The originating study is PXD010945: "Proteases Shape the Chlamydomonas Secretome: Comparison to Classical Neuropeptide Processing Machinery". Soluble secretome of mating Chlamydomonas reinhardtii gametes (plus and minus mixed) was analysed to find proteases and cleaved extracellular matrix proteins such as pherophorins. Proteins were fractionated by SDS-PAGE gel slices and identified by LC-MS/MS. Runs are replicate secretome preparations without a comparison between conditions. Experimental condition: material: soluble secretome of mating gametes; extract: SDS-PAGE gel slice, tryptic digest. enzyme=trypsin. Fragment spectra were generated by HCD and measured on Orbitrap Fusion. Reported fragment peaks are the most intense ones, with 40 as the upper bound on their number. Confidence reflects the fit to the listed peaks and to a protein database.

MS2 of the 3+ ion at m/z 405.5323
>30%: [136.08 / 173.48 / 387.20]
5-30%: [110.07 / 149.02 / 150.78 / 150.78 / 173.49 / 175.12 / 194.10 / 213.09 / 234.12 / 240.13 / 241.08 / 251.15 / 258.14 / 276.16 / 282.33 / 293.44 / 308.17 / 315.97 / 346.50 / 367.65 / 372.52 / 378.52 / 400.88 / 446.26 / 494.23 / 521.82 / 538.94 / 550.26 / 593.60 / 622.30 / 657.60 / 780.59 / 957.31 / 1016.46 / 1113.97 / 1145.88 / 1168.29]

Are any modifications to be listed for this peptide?
Yes, it bears oxidation on M7.

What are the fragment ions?
110.07 imm(H), 251.15 b2, 258.14 y2-H2O, 276.16 y2, 308.17 b3, 446.26 y4, 494.23 b5, 622.30 b6

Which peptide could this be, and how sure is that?
#1 LHGADQM(ox)AVEK - firm, 99%

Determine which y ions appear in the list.
y2 and y4.

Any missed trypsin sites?
Missed sites: 0.